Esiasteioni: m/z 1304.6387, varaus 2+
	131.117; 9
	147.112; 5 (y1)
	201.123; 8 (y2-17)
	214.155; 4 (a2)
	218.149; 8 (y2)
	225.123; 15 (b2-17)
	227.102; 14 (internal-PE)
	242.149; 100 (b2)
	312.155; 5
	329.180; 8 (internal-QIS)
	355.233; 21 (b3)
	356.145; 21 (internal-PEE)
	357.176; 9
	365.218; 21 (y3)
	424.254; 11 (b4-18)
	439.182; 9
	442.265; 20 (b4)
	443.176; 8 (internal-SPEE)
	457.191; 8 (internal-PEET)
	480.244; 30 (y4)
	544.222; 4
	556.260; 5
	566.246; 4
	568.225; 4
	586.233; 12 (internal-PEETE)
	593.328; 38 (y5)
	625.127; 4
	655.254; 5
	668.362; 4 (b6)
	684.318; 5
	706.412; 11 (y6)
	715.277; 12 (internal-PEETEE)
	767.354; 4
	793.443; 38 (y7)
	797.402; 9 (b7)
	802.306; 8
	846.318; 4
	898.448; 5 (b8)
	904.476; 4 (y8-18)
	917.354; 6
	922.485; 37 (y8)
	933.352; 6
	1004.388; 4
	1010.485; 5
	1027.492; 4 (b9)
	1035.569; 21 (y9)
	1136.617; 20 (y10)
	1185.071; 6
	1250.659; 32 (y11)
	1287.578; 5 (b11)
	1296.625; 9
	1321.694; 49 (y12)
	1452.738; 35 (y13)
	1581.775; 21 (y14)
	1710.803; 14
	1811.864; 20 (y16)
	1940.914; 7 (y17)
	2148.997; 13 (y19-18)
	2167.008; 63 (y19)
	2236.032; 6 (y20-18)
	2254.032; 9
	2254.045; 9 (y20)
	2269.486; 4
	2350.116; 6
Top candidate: LQISPEETEEMANTLESILDFAK
ID confidence: high
Modifications: none; Chemical formula: C113H182N26O42S; Monoisotopic mass: 2607.2626 Da; Precursor error: +0.1 ppm; Intensity explained: 84%; Bonds covered: 20 of 22; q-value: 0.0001; Measured neutral mass: 2607.263 Da

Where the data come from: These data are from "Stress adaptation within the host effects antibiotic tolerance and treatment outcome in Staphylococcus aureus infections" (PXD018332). In terms of species, the sample is from Staphylococcus aureus. Sample conditions: extract: insoluble protein fraction, trypsin digest. Enzyme: trypsin. Spectrometer: Q Exactive.